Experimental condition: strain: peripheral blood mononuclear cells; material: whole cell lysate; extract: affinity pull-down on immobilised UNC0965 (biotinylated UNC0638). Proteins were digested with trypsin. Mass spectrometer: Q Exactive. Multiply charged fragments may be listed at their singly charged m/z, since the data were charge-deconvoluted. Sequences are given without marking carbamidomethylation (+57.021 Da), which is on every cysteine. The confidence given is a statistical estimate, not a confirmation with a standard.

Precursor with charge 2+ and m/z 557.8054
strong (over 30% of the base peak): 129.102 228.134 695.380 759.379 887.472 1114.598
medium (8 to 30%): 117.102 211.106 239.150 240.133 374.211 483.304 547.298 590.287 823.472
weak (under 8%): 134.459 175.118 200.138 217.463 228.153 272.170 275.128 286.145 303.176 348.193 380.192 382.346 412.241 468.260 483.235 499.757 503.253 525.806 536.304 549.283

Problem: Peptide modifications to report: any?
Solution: Reportable modification: yes; oxidation on M6.

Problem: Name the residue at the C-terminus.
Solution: That is arginine (R).

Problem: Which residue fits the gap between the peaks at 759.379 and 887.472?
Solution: The two peaks differ by 128.093; this matches lysine (K), residue mass 128.095.

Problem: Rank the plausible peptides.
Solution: VQKPDM(ox)KPR, 0.99

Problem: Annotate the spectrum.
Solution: y1 175.118 | y2 272.170 | y4 547.298 | y6 759.379 | y6^2 380.192 | y7 887.472 | b2 228.134 | y4-64 483.304 | y6-64 695.380 | y6-64^2 348.193 | y7-64 823.472 | y8-17^2 499.757 | b2-17 211.106 | a2 200.138 | prec-64^2 525.806 | prec 1114.598

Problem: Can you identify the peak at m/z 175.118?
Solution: The ion y1 accounts for m/z 175.118: the last residue (R), charge 1+.

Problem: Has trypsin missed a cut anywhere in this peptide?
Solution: Zero missed sites.